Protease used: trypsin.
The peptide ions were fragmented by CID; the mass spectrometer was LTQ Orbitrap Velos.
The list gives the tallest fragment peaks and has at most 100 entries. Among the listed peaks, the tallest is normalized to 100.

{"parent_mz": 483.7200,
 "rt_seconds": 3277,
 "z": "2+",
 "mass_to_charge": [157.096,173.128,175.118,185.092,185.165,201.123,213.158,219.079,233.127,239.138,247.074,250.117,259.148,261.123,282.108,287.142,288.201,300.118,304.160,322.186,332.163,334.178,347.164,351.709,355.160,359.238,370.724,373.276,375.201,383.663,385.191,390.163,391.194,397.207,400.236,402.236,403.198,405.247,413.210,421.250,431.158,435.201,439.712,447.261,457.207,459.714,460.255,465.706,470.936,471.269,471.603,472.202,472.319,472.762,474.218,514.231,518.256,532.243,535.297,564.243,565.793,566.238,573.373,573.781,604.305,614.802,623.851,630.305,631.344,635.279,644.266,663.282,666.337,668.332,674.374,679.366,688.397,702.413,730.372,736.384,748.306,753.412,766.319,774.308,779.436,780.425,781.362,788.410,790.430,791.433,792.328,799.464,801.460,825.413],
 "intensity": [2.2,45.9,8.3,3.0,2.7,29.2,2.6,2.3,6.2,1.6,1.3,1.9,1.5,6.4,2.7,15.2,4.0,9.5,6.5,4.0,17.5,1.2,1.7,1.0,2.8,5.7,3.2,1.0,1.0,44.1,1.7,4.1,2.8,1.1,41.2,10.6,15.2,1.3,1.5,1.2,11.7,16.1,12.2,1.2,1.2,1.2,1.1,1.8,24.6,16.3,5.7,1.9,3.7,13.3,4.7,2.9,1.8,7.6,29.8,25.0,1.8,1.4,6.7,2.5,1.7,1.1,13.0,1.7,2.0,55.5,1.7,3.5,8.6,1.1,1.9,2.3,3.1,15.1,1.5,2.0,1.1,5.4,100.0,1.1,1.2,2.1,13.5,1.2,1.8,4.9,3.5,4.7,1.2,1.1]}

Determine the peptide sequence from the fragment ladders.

The 2+ precursor ion, m/z 483.7200, has neutral mass 965.425 Da.

The y series goes from the C-terminus, and its starting value is water plus a proton (19.018):
y1 175.118: +156.100 = R
y2 304.160: +129.042 = E
y3 435.201: +131.041 = M
y4 564.243: +129.042 = E
y5 635.279: +71.036 = A
y6 766.319: +131.040 = M
Last y ion to whole peptide (MH+): 200.11 = maybe L/I + S, or T + V; order not shown

b series, N-terminal end first, starting from the mass of a proton (1.007):
b2 201.123: +200.116 = maybe L/I + S, or T + V; order not shown
b3 332.163: +131.040 = M
b4 403.198: +71.035 = A
b5 532.243: +129.045 = E
b6 663.282: +131.039 = M
b7 792.328: +129.046 = E
MH+ minus water minus the last b ion: 156.09 = R

Result: [200.116 Da]MAEMER, incomplete where a mass is shown.

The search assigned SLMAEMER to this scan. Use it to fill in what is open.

The gap of 200.116 is SL, calculated 200.116.
Calculated mass 965.431 Da; observed 965.425 Da.

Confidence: confident, 99%
What each peak is:
175.118: y1+
304.160: y2+
435.201: y3+
564.243: y4+
635.279: y5+
766.319: y6+
383.663: y6++
201.123: b2+
332.163: b3+
403.198: b4+
532.243: b5+
663.282: b6+
792.328: b7+
748.306: y6-H2O+
385.191: b4-H2O+
514.231: b5-H2O+
774.308: b7-H2O+
173.128: a2+